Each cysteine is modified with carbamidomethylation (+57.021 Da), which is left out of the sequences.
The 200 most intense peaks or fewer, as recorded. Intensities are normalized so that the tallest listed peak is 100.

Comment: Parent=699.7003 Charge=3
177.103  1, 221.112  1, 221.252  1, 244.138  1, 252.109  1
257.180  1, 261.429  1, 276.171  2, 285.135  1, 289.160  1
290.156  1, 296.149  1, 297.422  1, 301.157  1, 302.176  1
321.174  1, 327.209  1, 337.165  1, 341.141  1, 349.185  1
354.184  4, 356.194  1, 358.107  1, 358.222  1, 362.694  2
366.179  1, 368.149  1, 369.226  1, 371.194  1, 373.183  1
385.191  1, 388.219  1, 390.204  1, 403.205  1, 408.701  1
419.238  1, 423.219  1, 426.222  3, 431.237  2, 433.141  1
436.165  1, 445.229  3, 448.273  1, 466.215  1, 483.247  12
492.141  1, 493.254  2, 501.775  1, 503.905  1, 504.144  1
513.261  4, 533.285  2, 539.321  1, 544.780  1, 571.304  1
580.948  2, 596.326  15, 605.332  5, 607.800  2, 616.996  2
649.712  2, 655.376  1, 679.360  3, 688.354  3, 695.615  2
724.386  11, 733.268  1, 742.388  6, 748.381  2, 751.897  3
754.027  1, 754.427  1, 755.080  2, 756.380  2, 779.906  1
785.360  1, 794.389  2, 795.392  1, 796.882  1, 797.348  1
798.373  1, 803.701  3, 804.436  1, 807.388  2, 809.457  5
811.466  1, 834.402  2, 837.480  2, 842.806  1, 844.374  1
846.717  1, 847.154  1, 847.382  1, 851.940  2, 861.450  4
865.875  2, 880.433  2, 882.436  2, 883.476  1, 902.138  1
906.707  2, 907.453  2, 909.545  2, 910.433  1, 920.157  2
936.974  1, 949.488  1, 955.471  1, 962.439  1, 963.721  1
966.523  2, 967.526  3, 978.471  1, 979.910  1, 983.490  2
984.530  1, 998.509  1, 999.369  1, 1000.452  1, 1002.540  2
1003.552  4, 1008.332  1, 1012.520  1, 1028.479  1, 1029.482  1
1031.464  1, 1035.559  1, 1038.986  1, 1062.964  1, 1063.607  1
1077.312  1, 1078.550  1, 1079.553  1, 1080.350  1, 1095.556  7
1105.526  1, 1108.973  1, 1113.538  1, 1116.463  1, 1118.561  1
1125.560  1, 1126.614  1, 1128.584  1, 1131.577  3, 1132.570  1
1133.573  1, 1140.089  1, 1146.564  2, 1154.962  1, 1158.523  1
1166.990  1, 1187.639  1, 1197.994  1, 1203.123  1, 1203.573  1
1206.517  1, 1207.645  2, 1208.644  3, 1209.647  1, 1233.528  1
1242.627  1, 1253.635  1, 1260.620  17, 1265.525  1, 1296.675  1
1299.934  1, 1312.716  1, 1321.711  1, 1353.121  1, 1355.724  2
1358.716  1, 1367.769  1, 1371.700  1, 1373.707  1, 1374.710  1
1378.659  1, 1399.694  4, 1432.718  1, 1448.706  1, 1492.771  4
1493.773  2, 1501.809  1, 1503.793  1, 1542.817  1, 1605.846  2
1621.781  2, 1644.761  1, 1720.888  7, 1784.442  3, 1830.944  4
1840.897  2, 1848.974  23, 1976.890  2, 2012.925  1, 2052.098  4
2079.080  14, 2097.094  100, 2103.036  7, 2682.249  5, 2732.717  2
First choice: TFKDLHFLEELQLGHNR
Est. probability: 99%
Competing matches: -
Calculated mass: 2096.0803 Da | Mass error: -0.6 ppm | Share of listed intensity explained: 55% | Source protein: Insulin-like growth factor-binding protein complex acid labile subunit (IGFALS, P35858) | Residues: 309-325 | Residues whose order the peaks leave open: N16-R17
Peak assignments:
289.160 y2
290.156 y5-17^2
354.184 y6-17^2
362.694 y6^2
366.179 internal DLH
371.194 internal ELQ
390.204 internal FLE
419.238 y7^2
426.222 y3
445.229 b7^2
466.215 y4-17
483.247 y4
493.254 b8-17^2
501.775 b8^2
596.326 y5
605.332 b5
616.996 y15^3
724.386 y6
742.388 b6
837.480 y7
851.940 y14-18^2
949.488 y8-17
966.523 y8
984.530 b8-18
998.509 y16^2
1002.540 b8
1078.550 y9-17
1079.553 y9-17+i
1095.556 y9
1131.577 b9
1208.644 y10
1209.647 y10+i
1242.627 b10-18
1260.620 b10
1355.724 y11
1373.707 b11
1374.710 b11+i
1492.771 y12
1493.773 y12+i
1605.846 y13
1720.888 y14
1830.944 y15-18
1848.974 y15
2097.094 parent

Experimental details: Sample species: Homo sapiens. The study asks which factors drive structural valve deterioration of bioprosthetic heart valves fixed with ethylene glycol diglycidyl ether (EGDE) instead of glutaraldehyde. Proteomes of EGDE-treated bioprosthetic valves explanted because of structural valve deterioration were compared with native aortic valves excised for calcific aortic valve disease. Proteolytic enzyme: trypsin. The data come from maXis.